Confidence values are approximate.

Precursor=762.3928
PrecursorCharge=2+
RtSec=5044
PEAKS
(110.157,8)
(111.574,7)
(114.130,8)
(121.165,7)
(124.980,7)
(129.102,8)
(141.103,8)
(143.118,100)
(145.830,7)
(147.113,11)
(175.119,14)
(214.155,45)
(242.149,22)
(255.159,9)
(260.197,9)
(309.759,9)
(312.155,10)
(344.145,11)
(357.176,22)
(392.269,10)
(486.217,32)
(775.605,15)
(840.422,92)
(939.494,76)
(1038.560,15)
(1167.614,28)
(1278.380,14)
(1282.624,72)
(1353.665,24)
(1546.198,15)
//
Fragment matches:
| m/z | ion |
|---|---|
| 175.119 | y1+ +R |
| 840.422 | y6+ |
| 939.494 | y7+ +V |
| 1038.560 | y8+ +V |
| 1167.614 | y9+ +E |
| 1282.624 | y10+ +D |
| 1353.665 | y11+ +A |
| 242.149 | b2+ +[Carbamidomethyl]-IA |
| 357.176 | b3+ +D |
| 486.217 | b4+ +E |
| 143.118 | a1+ |
| 214.155 | a2+ |
| 344.145 | int. DEV |
Top hit: [Carbamidomethyl]-IADEVVPYYLER
How sure: 0.70
Neutral mass: 1522.771 Da

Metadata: The sample was obtained from Apis mellifera. Conditions of this sample: material: crude venom. Proteins were cut into peptides with trypsin. Spectra from Q Exactive HF-X.